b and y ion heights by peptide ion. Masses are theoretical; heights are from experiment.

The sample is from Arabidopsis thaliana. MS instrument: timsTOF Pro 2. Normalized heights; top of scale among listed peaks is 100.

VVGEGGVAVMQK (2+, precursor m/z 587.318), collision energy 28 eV
256.17   78 b(3)
385.21   52 b(4)
406.21   100 y(3)
499.25   30 b(6)
505.28   29 y(4)
576.32   63 y(5)
669.36   43 b(8)
732.41   33 y(7)
789.43   65 y(8)
899.47   27 b(10)
918.47   37 y(9)
975.49   62 y(10)
1074.56   40 y(11)

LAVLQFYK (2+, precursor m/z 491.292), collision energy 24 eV
310.18   6 y(2)
457.24   41 y(3)
585.30   75 y(4)
698.39   97 y(5)
797.46   53 y(6)
868.49   100 y(7)

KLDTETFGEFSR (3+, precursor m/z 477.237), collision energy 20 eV
409.22   44 y(3)
538.26   48 y(4)
587.30   100 b(5)
595.28   52 y(5)
688.35   29 b(6)
742.35   57 y(6)
835.42   31 b(7)
843.40   53 y(7)

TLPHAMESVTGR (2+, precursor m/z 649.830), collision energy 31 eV
520.29   42 b(5)
648.33   53 y(6)
651.33   39 b(6)
779.37   97 y(7)
850.41   63 y(8)
1067.52   91 b(10)
1084.52   100 y(10)

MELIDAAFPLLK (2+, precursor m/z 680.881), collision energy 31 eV
261.09   98 b(2)
374.17   97 b(3)
470.33   88 y(4)
487.26   29 b(4)
617.40   48 y(5)
688.44   100 y(6)
759.48   62 y(7)
874.50   35 y(8)
987.59   71 y(9)
1100.67   59 y(10)
1229.71   23 y(11)

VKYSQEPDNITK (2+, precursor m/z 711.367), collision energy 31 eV
391.23   45 b(3)
475.29   66 y(4)
478.27   91 b(4)
606.32   97 b(5)
687.37   80 y(6)
735.37   100 b(6)
944.47   53 y(8)
947.45   38 b(8)
1031.50   50 y(9)
1174.57   39 b(10)
1194.56   72 y(10)

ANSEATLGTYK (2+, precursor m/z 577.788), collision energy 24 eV
310.18   65 y(2)
468.25   29 y(4)
574.25   28 b(6)
581.33   28 y(5)
682.38   33 y(6)
687.33   36 b(7)
744.35   38 b(8)
753.41   98 y(7)
882.46   27 y(8)
969.49   100 y(9)

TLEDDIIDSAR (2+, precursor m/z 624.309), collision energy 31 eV
215.14   27 b(2)
333.19   53 y(3)
448.22   40 y(4)
459.21   58 b(4)
561.30   54 y(5)
674.38   100 y(6)
687.32   49 b(6)
789.41   69 y(7)
904.44   48 y(8)
915.43   26 b(8)
1033.48   44 y(9)

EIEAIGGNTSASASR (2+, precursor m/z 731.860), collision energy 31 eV
333.19   67 y(3)
372.18   76 b(3)
420.22   46 y(4)
443.21   64 b(4)
491.26   47 y(5)
556.30   50 b(5)
578.29   92 y(6)
613.32   40 b(6)
670.34   65 b(7)
793.38   67 y(8)
850.40   45 y(9)
907.42   100 y(10)
1020.51   14 y(11)
1091.54   45 y(12)
1220.59   46 y(13)

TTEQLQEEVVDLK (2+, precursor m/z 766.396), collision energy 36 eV
375.22   59 y(3)
460.20   100 b(4)
474.29   61 y(4)
573.29   36 b(5)
573.36   38 y(5)
701.35   58 b(6)
702.40   63 y(6)
831.45   56 y(7)
959.50   77 y(8)
1058.50   49 b(9)
1072.59   81 y(9)
1157.57   94 b(10)
1200.65   50 y(10)

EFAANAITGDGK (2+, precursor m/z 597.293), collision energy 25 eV
348.16   70 b(3)
376.18   69 y(4)
419.19   11 b(4)
477.23   82 y(5)
590.31   68 y(6)
604.27   73 b(6)
661.35   63 y(7)
775.39   56 y(8)
846.43   100 y(9)
917.47   77 y(10)

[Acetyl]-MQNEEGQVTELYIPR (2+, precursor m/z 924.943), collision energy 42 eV
272.17   42 y(2)
302.12   41 b(2)
385.26   31 y(3)
416.16   47 b(3)
545.20   51 b(4)
548.32   24 y(4)
661.40   40 y(5)
674.24   45 b(5)
731.27   32 b(6)
790.45   16 y(6)
859.33   39 b(7)
891.49   100 y(7)
958.39   51 b(8)
990.56   23 y(8)
1118.62   23 y(9)
1175.64   59 y(10)
1188.48   16 b(10)
1301.57   29 b(11)
1304.68   27 y(11)
1433.73   27 y(12)
1547.77   25 y(13)

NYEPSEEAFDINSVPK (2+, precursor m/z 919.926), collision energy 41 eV
244.17   100 y(2)
278.11   70 b(2)
407.16   41 b(3)
544.31   15 y(5)
657.39   85 y(6)
720.28   50 b(6)
772.42   61 y(7)
849.33   54 b(7)
919.49   21 y(8)
990.53   76 y(9)
1432.70   19 y(13)
1561.74   30 y(14)

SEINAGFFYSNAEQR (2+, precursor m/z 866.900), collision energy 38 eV
330.17   60 b(3)
444.21   49 b(4)
503.26   71 y(4)
515.25   72 b(5)
572.27   56 b(6)
704.33   55 y(6)
719.34   83 b(7)
866.40   44 b(8)
867.40   78 y(7)
1014.46   28 y(8)
1161.53   7 y(9)
1218.55   100 y(10)
1289.59   79 y(11)
1301.58   11 b(12)
1403.63   43 y(12)